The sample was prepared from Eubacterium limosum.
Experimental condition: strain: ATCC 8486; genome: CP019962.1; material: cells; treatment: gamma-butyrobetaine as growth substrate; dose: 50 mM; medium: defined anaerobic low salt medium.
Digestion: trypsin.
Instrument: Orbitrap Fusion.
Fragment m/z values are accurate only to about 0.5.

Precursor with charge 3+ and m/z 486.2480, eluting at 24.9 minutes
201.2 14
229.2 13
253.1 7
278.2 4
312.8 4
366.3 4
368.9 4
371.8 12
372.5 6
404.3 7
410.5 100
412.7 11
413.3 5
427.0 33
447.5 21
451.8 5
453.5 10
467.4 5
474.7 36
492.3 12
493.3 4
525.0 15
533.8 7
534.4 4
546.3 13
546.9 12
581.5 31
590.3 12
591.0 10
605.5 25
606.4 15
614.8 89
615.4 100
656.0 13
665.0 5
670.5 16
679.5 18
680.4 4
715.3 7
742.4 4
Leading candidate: VEHDYAHITLMK (0.99)
Mods: none | Molecular formula: C65H101N17O19S | Precursor error: +2.8 ppm | Explained intensity: 64% | Backbone bonds with an ion: 9 of 11 | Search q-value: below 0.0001 | Order not fixed by the main ion series: D4-A6
Peaks accounted for:
m/z 201.2: a2
m/z 229.2: b2
m/z 278.2: y2
m/z 366.3: b3
m/z 371.8: y6^2
m/z 410.5: y10^3
m/z 427.0: b7^2
m/z 453.5: y11^3
m/z 492.3: y4
m/z 493.3: y4 iso1
m/z 525.0: b9-H2O^2
m/z 533.8: b9^2
m/z 546.3: y9^2
m/z 581.5: b10-H2O^2
m/z 590.3: b10^2
m/z 605.5: y5
m/z 614.8: y10^2
m/z 656.0: b11^2
m/z 670.5: y11-H2O^2
m/z 679.5: y11^2
m/z 715.3: b6
m/z 742.4: y6